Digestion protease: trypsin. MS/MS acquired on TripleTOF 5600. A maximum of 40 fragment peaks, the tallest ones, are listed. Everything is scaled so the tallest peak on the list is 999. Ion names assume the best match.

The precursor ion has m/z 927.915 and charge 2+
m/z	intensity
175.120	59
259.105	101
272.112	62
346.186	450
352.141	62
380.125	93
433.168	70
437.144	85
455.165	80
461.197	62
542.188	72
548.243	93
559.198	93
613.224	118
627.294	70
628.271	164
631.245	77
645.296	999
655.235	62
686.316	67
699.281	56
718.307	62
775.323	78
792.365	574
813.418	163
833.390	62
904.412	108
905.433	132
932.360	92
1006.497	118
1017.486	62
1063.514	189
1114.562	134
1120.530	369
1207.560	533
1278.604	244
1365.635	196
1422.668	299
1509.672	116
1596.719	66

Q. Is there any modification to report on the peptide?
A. Modifications to report: none.

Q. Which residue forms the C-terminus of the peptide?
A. Arginine [R].

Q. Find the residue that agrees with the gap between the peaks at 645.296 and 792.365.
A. The two peaks differ by 147.069; this matches phenylalanine (F), residue mass 147.068.

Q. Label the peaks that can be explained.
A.
m/z 175.120: y1 +R
m/z 346.186: y3 +GN
m/z 548.243: y5 +SD
m/z 645.296: y6 +P
m/z 792.365: y7 +F
m/z 905.433: y8 +I
m/z 1006.497: y9 +T
m/z 1063.514: y10 +G
m/z 1120.530: y11 +G
m/z 1207.560: y12 +S
m/z 1278.604: y13 +A
m/z 1365.635: y14 +S
m/z 1422.668: y15 +G
m/z 1596.719: y17 +SS
m/z 259.105: b3 +SGN
m/z 433.168: b5 +SS
m/z 1509.672: b17
m/z 627.294: y6-H2O
m/z 628.271: y6-NH3
m/z 775.323: y7-NH3
m/z 932.360: b12-H2O

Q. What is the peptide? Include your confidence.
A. SGNSSGSASGGTIFPSDGNR - firm

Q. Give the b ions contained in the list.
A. b3, b5 and b17.

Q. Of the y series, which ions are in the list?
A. y1, y3, y5, y6, y7, y8, y9, y10, y11, y12, y13, y14, y15 and y17.